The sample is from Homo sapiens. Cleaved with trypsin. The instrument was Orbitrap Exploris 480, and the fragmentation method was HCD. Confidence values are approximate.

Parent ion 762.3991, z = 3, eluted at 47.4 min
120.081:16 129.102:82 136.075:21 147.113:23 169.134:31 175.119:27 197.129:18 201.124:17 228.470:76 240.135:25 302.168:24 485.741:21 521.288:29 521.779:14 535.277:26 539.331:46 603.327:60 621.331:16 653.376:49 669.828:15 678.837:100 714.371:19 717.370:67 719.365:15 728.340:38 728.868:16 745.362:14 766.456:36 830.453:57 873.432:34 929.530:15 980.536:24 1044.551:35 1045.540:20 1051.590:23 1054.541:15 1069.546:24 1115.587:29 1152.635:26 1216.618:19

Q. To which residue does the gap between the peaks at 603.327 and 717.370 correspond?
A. Gap: 114.043 | Match: asparagine (N) | Residue mass: 114.043

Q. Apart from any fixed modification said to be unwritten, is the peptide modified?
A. Yes, it is modified: oxidation on M18.

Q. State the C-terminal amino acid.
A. Residue: arginine (R).

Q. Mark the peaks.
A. 678.837: b13(2+), 717.370: y6, 603.327: y5, 830.453: y7, 653.376: y6-CH4SO, 539.331: y5-CH4SO, 766.456: y7-CH4SO, 1044.551: y9, 873.432: b8, 169.134: int(PV-CO), 1115.587: y10, 175.119: y1, 1152.635: y11-CH4SO, 535.277: b10(2+), 240.135: b2-H2O, 1069.546: b10, 302.168: y5(2+), 1051.590: y10-CH4SO, 485.741: b9(2+), 1216.618: y11, 197.129: int(PV), 201.124: int(VT), 621.331: b12(2+), 669.828: b13-H2O(2+), 719.365: b14-H2O(2+), 929.530: y8

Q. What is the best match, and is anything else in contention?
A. KEAGTKEEPVTADVINPM[Oxidation]ALR
Confidence: 0.99

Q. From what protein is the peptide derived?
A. U4/U6.U5 tri-snRNP-associated protein 1 (SART1, O43290), residues 142 to 162.